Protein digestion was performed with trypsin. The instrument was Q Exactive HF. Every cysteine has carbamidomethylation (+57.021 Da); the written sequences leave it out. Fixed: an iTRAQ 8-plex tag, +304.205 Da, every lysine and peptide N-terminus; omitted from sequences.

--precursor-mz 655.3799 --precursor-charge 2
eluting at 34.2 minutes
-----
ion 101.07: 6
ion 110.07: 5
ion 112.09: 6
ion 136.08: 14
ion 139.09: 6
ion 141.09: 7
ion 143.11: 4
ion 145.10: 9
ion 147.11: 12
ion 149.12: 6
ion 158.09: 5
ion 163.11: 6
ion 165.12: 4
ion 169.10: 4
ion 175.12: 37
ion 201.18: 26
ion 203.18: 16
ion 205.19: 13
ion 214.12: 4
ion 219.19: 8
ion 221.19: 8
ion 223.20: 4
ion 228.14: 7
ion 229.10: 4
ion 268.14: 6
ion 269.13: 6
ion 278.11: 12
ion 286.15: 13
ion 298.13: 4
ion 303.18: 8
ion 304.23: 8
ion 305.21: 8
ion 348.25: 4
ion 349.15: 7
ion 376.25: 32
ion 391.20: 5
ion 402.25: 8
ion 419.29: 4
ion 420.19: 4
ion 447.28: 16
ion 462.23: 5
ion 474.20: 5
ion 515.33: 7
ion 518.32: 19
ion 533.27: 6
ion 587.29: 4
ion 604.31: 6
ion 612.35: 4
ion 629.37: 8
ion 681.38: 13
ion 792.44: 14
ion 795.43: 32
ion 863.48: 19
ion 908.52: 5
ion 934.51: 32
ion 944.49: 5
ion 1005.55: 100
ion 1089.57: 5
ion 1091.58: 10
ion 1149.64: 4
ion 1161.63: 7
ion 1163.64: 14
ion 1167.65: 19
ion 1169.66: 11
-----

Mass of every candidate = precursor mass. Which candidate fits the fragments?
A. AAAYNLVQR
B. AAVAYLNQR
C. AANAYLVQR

A fits best.

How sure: 99%
Ions assigned:
175.12	y1
934.51	y8
795.43	b5
376.25	b1
863.48	y7
518.32	b3
447.28	b2
136.08	Y immonium
792.44	y6
286.15	y2-NH3
681.38	b4
278.11	internal YN
303.18	y2
629.37	y5
402.25	y3
515.33	y4
228.14	internal NL
349.15	internal AYN
101.07	Q immonium
112.09	R-NH3 immonium
391.20	internal YNL
908.52	b6
462.23	internal AYNL
158.09	y1-NH3
612.35	y5-NH3
348.25	a1
420.19	internal AAYN
419.29	a2